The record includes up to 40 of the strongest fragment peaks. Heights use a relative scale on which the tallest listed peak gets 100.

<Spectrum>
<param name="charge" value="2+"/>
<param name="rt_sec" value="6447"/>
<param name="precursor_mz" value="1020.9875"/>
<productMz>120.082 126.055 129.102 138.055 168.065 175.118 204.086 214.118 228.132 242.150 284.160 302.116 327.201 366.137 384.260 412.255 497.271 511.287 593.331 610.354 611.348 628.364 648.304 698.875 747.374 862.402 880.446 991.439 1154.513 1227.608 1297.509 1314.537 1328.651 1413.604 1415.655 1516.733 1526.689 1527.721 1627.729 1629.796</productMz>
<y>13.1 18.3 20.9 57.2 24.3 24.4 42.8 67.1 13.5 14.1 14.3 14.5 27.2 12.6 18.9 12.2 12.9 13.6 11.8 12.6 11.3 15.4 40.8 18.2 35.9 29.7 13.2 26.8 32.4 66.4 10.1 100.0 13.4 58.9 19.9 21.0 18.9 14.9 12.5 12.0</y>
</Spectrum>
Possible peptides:
1) VNLSTLVC[Carbamidomethyl]YEDVGNNTSR - 0.99
Elemental formula: C84H137N25O32S
Bond coverage: 12 of 17
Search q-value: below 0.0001
From protein: C-X-C chemokine receptor type 2 (Cxcr2, P35343)
Neutral mass: 2039.960 Da
Stretches of unproven order: V1-N2, G13-S17
Matched peaks:
y11 1314.537
b2 214.118
y12 1413.604
y6 648.304
y7 747.374
y10 1154.513
y8 862.402
b3 327.201
y9 991.439
y1 175.118
y13 1526.689
b6 628.364
internal-NL 228.132
b5-H2O 497.271
b6-H2O 610.354
y14 1627.729
y11-NH3 1297.509

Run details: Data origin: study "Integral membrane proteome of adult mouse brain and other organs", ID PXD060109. Species: Mus musculus. Experimental condition: genotype: wild type; material: spleen; extract: integral membrane fraction (carbonate-extracted); time: adult. The peptides result from digestion with trypsin.